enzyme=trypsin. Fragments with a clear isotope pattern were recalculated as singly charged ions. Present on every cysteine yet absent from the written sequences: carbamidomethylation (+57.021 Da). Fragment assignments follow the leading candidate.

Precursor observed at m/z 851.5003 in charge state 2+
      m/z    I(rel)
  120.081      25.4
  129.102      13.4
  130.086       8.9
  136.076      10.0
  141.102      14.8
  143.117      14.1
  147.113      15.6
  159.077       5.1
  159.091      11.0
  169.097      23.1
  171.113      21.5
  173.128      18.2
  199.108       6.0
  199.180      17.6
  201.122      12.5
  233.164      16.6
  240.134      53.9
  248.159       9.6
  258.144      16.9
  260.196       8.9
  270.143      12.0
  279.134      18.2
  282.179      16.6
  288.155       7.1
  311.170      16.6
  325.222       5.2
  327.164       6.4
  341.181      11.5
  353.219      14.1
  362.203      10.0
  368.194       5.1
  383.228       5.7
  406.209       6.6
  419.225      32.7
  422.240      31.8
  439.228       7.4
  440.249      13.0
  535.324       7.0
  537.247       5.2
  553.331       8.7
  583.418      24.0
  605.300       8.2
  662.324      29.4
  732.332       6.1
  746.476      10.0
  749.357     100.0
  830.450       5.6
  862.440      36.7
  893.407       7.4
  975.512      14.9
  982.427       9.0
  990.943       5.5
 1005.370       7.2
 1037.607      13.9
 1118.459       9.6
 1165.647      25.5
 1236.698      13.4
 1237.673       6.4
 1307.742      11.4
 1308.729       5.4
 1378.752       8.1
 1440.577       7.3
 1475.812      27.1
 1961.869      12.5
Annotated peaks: 147.113 y1, 260.196 y2, 583.418 y5, 746.476 y6, 1037.607 y8, 1165.647 y10, 1236.698 y11, 1307.742 y12, 1378.752 y13, 1475.812 y14, 129.102 y1-18, 130.086 y1-17, 199.180 a2, 240.134 int(PAA), 282.179 int(IPA), 311.170 int(PAAA), 353.219 int(IPAA), 368.194 int(PAAAG), 439.228 int(PAAAGA), 136.076 imm Y
Ranked matches: {"LIPAAAGAYQYPLLIK": "99%"}
Error: -0.3 ppm
Share of listed intensity explained: 33%
Bonds covered: 10 of 15
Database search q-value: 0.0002
Measured neutral mass: 1700.986 Da
Order taken from the database: G7-A8, Y9-Q10, P12-L14